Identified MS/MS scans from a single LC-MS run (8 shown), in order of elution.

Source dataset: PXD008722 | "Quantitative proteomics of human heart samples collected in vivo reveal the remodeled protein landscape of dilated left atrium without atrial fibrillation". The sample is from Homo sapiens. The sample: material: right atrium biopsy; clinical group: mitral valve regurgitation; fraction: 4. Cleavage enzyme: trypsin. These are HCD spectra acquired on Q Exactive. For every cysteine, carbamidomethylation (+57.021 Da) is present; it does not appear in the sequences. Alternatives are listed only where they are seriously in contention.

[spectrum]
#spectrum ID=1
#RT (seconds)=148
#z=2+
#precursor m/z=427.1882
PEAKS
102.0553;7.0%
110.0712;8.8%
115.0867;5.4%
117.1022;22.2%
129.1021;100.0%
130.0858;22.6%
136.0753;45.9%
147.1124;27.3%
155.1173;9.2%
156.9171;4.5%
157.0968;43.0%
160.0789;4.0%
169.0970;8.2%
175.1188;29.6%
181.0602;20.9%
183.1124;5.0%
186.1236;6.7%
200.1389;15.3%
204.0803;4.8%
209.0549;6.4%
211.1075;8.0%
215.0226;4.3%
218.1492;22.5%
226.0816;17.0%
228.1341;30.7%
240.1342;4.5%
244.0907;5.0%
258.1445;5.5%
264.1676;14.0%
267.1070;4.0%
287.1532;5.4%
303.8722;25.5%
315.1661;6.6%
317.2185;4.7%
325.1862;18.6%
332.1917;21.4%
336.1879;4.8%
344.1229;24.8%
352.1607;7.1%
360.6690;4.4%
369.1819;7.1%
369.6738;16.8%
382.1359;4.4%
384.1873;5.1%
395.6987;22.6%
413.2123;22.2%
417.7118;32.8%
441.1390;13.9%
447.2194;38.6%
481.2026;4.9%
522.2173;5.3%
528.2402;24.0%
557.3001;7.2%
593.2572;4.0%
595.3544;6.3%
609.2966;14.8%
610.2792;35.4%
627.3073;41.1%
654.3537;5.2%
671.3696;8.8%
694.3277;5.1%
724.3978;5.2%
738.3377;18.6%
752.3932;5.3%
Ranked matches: {"ENYDNAK": 0.98}
Bond coverage: 5 of 6
Stretches of unproven order: E1-N2
Assigned peaks: 129.1021 y1-H2O | 136.0753 Y immonium | 447.2194 y4 | 610.2792 y5 | 147.1124 y1 | 130.0858 y1-NH3 | 218.1492 y2 | 332.1917 y3 | 226.0816 b2-H2O | 200.1389 y2-H2O | 102.0553 a1 | 315.1661 y3-NH3 | 244.0907 b2 | 593.2572 y5-NH3

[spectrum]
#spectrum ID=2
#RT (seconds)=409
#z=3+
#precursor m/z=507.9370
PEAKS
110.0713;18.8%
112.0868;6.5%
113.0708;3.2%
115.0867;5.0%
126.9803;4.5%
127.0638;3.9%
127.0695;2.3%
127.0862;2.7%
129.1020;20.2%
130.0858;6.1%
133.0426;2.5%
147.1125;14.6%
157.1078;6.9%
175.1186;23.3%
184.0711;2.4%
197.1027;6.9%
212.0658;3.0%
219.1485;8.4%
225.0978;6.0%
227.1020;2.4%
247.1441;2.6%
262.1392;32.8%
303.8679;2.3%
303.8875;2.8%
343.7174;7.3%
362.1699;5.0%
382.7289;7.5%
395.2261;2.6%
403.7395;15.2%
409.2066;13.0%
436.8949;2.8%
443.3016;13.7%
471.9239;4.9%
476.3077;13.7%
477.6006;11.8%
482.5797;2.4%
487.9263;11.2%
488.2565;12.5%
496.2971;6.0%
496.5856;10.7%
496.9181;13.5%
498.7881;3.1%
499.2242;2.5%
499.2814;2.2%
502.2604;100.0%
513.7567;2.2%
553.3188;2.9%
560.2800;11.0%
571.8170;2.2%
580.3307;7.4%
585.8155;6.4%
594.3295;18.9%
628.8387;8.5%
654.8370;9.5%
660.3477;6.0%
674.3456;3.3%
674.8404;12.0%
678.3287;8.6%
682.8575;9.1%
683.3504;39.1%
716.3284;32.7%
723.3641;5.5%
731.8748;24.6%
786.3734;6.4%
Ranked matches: {"RGPGKGPRPFHCR": 0.99}
Bond coverage: 7 of 12
Stretches of unproven order: P3-K5, P7-R8, P9-H11
Assigned peaks: 502.2604 p-NH3(3+) | 683.3504 y12(2+) | 716.3284 y5 | 175.1186 y1 | 594.3295 b11(2+) | 110.0713 H immonium | 403.7395 b8(2+) | 674.8404 y12-NH3(2+) | 654.8370 y11(2+) | 157.1078 y1-H2O | 197.1027 b2-NH3 | 112.0868 R-NH3 immonium | 585.8155 b11-NH3(2+) | 496.2971 b5 | 674.3456 b12(2+) | 553.3188 b6 | 436.8949 y11(3+) | 395.2261 b8-NH3(2+) | 133.0426 C(cam) immonium | 513.7567 y8(2+)

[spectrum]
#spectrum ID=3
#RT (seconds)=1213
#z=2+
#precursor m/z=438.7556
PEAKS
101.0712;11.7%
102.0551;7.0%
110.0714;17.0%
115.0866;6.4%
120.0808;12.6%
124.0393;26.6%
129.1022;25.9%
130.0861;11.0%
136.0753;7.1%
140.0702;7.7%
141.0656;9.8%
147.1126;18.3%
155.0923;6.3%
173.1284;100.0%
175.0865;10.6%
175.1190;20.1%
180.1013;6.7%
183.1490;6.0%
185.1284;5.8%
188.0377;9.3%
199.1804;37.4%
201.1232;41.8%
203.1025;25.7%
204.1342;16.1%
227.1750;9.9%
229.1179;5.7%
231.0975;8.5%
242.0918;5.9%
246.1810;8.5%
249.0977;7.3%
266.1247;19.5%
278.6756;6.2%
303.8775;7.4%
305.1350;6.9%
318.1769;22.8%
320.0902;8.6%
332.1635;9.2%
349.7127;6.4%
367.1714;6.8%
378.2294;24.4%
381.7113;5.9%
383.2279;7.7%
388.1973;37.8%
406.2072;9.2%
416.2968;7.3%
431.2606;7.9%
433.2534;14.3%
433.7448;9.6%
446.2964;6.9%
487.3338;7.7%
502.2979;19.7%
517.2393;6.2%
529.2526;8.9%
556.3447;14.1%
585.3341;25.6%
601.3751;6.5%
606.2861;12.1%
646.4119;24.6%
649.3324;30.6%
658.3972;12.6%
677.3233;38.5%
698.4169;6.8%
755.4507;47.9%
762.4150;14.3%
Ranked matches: {"ILM(ox)AINGK isolated at M+1": 0.90}
Bond coverage: 7 of 7
Stretches of unproven order: none
Assigned peaks: 199.1804 a2 | 649.3324 y6 | 129.1022 y1-H2O | 585.3341 y6-CH4SO | 318.1769 y3 | 502.2979 y5 | 147.1126 y1 | 204.1342 y2 | 762.4150 y7 | 130.0861 y1-NH3 | 227.1750 b2 | 431.2606 y4 | 698.4169 y7-CH4SO | 349.7127 y7-CH4SO(2+) | 381.7113 y7(2+)

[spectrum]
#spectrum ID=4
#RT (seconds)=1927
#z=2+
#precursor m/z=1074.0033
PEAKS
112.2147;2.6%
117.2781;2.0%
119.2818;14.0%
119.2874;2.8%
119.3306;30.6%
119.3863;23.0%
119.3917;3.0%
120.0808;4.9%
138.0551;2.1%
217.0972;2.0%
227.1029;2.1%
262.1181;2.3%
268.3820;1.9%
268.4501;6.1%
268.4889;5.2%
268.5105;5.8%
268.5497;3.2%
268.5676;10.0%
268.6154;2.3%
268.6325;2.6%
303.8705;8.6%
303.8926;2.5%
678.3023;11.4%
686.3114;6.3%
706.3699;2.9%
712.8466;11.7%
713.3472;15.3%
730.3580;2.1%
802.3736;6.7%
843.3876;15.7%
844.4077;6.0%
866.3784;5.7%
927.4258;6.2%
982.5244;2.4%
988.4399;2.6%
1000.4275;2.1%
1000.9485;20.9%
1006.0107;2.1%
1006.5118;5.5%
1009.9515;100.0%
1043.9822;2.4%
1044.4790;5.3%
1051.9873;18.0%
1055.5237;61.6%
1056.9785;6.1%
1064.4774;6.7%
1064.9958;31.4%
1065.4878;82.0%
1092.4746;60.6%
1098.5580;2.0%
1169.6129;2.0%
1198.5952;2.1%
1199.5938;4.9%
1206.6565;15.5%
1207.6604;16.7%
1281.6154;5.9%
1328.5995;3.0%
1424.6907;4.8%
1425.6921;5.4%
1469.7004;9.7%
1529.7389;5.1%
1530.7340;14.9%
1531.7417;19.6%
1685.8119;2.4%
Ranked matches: {"RNFMESTPEPRPNEWEK": 0.90}
Bond coverage: 6 of 16
Stretches of unproven order: R1-E5, S6-T7, P8-E9, P10-R11, P12-E14, W15-E16
Assigned peaks: 1065.4878 p-NH3(2+) | 1055.5237 y8 | 1092.4746 b9 | 1064.9958 p-H2O(2+) | 1000.9485 b16(2+) | 843.3876 b14(2+) | 713.3472 b12-H2O(2+) M+1 | 712.8466 b12-H2O(2+) | 678.3023 b5 | 1469.7004 y12 | 802.3736 y6 | 1064.4774 a9 | 927.4258 b15-H2O(2+) | 1281.6154 y10 | 866.3784 b7 | 120.0808 F immonium | 1328.5995 b11-NH3 | 262.1181 NF internal | 227.1029 PE internal

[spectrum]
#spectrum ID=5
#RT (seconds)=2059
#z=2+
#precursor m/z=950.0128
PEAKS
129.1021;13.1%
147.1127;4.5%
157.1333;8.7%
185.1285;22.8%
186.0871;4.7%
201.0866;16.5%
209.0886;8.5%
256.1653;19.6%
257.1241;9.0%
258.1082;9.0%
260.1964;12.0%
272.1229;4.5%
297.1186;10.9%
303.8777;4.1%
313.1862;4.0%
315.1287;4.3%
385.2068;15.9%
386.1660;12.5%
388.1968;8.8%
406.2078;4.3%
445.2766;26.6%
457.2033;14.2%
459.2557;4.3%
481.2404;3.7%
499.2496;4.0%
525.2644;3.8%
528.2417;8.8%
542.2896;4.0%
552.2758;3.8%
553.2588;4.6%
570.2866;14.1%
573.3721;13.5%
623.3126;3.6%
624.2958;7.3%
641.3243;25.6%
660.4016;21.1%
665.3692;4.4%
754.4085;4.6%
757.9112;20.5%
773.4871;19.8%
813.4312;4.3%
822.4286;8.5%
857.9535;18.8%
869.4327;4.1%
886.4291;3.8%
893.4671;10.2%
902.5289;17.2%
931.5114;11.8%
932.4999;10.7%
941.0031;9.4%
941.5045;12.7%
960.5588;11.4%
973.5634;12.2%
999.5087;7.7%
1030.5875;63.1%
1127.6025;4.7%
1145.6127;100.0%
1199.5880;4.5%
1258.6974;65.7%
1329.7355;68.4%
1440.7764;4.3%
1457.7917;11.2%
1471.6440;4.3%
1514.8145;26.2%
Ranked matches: {"LAAEGQAIDGAELSKGQLK": 0.99}
Bond coverage: 17 of 18
Stretches of unproven order: G16-Q17
Assigned peaks: 1145.6127 y11 | 1329.7355 y13 | 1258.6974 y12 | 1030.5875 y10 | 445.2766 y4 | 1514.8145 y15 | 641.3243 b7 | 185.1285 b2 | 660.4016 y6 | 757.9112 y15(2+) | 773.4871 y7 | 256.1653 b3 | 857.9535 y17(2+) | 902.5289 y8 | 201.0866 AE internal | 385.2068 b4 | 570.2866 b6 | 573.3721 y5 | 129.1021 y1-H2O | 941.5045 p-NH3(2+) | 386.1660 AEGQ internal | 973.5634 y9 | 260.1964 y2 | 1457.7917 y14 | 297.1186 EGQ-H2O internal | 893.4671 y18(2+) | 941.0031 p-H2O(2+) | 257.1241 GQA internal | 258.1082 AEG internal | 157.1333 a2 | 822.4286 y16(2+) | 624.2958 b7-NH3 | 1127.6025 y11-H2O | 186.0871 GQ internal | 754.4085 b8 | 553.2588 b6-NH3 | 272.1229 AAE internal | 147.1127 y1 | 665.3692 y13(2+) | 1440.7764 y14-NH3 | 813.4312 y16-H2O(2+) | 315.1287 EGQ internal | 869.4327 b9 | 313.1862 QAI internal | 542.2896 a6 | 552.2758 b6-H2O | 623.3126 b7-H2O

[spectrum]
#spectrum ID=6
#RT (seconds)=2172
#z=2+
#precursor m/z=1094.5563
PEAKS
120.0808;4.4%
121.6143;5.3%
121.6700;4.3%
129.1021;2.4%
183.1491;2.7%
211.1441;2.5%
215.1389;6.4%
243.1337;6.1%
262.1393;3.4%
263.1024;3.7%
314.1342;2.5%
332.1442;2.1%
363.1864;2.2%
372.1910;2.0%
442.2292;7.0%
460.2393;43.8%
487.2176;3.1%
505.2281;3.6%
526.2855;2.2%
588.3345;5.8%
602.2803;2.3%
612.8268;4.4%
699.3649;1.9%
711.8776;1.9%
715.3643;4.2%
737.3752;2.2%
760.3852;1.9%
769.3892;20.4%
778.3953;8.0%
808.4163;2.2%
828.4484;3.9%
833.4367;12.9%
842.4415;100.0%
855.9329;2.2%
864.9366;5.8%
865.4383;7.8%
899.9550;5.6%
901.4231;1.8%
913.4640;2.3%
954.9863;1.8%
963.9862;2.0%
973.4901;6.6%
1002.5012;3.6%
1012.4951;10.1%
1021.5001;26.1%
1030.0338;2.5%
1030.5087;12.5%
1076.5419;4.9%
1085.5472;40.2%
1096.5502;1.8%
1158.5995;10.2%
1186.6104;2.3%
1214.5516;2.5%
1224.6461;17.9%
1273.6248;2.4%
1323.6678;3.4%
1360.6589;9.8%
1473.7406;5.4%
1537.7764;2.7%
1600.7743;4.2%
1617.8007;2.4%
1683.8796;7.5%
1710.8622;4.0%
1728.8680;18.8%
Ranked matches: {"ELFDPIISDRHGGYKPTDK": 0.99}
Bond coverage: 17 of 18
Stretches of unproven order: G13-Y14
Assigned peaks: 842.4415 y15(2+) | 460.2393 y4 | 1085.5472 p-H2O(2+) | 1021.5001 b18(2+) | 1728.8680 b15 | 833.4367 y15-H2O(2+) | 1030.5087 b9 | 1158.5995 y10 | 1012.4951 b9-H2O | 1360.6589 y12 | 865.4383 y8 | 1683.8796 y15 | 442.2292 y4-H2O | 973.4901 y17(2+) | 215.1389 a2 | 243.1337 b2 | 864.9366 b15(2+) | 588.3345 y5 | 899.9550 y16(2+) | 1473.7406 y13 | 120.0808 F immonium | 715.3643 b6 | 1600.7743 b14 | 1710.8622 b15-H2O | 828.4484 b7 | 263.1024 FD internal | 505.2281 b4 | 1002.5012 y9 | 1323.6678 b11 | 262.1393 y2 | 487.2176 b4-H2O | 183.1491 PI-CO internal | 211.1441 PI internal | 1030.0338 y18(2+) | 314.1342 PTD internal | 1273.6248 y11 | 129.1021 y1-H2O | 602.2803 b5 | 913.4640 b16(2+) | 1186.6104 b10 | 855.9329 b15-H2O(2+) | 737.3752 y13(2+) | 808.4163 y7 | 363.1864 y3 | 526.2855 PIISD internal | 372.1910 b3-H2O | 963.9862 b17(2+) | 954.9863 b17-H2O(2+)

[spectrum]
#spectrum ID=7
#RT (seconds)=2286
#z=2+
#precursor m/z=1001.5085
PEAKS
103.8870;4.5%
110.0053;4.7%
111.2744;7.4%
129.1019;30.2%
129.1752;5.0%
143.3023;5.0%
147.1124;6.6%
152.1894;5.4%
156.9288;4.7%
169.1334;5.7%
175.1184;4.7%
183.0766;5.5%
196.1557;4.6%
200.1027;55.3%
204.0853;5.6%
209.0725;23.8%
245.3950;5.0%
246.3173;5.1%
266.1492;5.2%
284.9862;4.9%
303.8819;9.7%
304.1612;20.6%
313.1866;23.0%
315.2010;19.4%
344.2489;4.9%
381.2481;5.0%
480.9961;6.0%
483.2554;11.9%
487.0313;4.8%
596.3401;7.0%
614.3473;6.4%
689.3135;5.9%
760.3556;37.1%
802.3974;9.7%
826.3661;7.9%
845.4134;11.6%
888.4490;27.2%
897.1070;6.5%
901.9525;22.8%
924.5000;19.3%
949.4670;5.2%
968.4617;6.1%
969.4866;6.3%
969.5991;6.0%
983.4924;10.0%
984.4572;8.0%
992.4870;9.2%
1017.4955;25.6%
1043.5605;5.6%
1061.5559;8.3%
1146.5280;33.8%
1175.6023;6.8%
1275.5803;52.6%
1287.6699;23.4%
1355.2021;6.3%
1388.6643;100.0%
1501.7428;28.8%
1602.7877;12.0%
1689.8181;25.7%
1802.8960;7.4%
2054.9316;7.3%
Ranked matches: {"AQLSTILEEEKAQQEER": 0.99}
Bond coverage: 13 of 16
Stretches of unproven order: A1-Q2, Q13-E15
Assigned peaks: 1388.6643 y11 | 200.1027 b2 | 1275.5803 y10 | 760.3556 y6 | 1146.5280 y9 | 1501.7428 y12 | 888.4490 y7 | 1689.8181 y14 | 1017.4955 y8 | 313.1866 b3 | 901.9525 y15(2+) | 304.1612 y2 | 1602.7877 y13 | 483.2554 b5-H2O | 845.4134 y14(2+) | 992.4870 p-H2O(2+) | 1802.8960 y15 | 596.3401 b6-H2O | 614.3473 b6 | 689.3135 y5 | 183.0766 b2-NH3 | 175.1184 y1

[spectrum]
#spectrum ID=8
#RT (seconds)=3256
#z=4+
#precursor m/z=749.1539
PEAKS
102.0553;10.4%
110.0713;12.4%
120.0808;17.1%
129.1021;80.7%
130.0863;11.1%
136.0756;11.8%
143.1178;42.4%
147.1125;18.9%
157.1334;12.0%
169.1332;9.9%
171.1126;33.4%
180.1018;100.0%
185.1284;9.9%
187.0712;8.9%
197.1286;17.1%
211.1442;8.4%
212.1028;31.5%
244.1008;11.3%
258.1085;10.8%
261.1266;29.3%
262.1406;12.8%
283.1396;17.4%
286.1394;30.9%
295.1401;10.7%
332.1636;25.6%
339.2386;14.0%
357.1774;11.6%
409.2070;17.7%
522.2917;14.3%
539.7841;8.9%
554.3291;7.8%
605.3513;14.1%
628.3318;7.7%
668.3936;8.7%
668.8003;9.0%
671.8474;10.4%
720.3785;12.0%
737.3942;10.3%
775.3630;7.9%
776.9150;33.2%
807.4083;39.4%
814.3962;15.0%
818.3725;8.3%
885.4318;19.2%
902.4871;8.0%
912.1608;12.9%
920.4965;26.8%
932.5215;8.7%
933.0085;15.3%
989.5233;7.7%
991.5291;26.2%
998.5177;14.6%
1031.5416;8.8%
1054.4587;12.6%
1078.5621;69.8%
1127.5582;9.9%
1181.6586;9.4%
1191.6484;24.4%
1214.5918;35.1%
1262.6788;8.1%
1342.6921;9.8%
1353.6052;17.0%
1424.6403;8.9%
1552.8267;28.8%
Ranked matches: {"LM(ox)ALSNEIKNPTIPLKSELAYEIFDK": 0.99}
Bond coverage: 15 of 25
Stretches of unproven order: L1-M2, L4-E7, I8-K9, N10-I13, P14-L15, Y21-E22
Assigned peaks: 129.1021 y1-H2O | 1214.5918 y10 | 776.9150 y13(2+) | 261.1266 b2 | 1552.8267 y13 | 332.1636 b3 | 885.4318 y7 | 147.1125 y1 | 409.2070 y3 | 197.1286 b2-CH4SO | 120.0808 F immonium | 814.3962 y6 | 998.5177 y8 | 522.2917 y4 | 339.2386 PLK internal | 262.1406 y2 | 136.0756 Y immonium | 130.0863 y1-NH3 | 671.8474 y11(2+) | 102.0553 E immonium | 1127.5582 y9 | 1342.6921 y11 | 668.3936 PLKSEL internal | 775.3630 b7 | 989.5233 y17(2+)
Another precursor seems to contribute: VADALTNAVAHVDDMPNALSALSDLHAHK [z=4] - 171.1126 b2 | 286.1394 b3 | 357.1774 b4 | 605.3513 y5 | 720.3785 y6 | 807.4083 y7 | 920.4965 y8 | 991.5291 y9 | 1078.5621 y10 | 1191.6484 y11 | 1262.6788 y12